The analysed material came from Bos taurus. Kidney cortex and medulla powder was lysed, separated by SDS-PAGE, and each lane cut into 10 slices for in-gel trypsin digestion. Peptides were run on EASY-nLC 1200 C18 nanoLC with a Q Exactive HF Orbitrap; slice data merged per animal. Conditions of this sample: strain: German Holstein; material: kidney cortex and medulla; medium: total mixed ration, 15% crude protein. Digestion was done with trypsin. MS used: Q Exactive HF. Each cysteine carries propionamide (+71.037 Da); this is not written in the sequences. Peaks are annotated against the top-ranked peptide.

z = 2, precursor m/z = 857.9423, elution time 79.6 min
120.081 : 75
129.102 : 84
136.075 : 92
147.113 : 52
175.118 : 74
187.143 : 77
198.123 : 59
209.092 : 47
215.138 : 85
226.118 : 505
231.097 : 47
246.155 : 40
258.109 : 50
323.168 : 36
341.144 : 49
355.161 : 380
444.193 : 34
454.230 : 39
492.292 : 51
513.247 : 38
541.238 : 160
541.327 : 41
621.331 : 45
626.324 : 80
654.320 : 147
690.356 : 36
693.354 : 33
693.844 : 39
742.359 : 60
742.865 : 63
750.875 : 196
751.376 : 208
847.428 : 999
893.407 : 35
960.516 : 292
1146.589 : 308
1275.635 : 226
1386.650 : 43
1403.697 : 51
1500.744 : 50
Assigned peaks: 847.428 (y7) | 226.118 (PQ internal) | 355.161 (PQE internal) | 1146.589 (y9) | 960.516 (y8) | 1275.635 (y10) | 751.376 (PQEWLP internal) | 750.875 (y12^2) | 541.238 (PQEW internal) | 654.320 (PQEWL internal) | 215.138 (b2) | 187.143 (a2) | 120.081 (imm F) | 175.118 (y1) | 742.865 (y12-17^2 13C) | 742.359 (y12-17^2) | 198.123 (PQ-28 internal) | 492.292 (y4) | 1403.697 (y11) | 1500.744 (y12) | 258.109 (QE internal) | 621.331 (y5) | 1386.650 (y11-17) | 246.155 (y2) | 693.844 (y11-17^2)
Hits:
#1 LTPQEWLPEEFVAR, 0.99
Modified residues: none; Error: -1.5 ppm; Share of listed intensity explained: 85%; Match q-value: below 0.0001; Protein: Pyridine nucleotide-disulfide oxidoreductase domain-containing protein 2 (PYROXD2, Q3MHH6); Taxon: Bos taurus; Order not shown by the fragments: L1-T2, P8-E9, F11-V12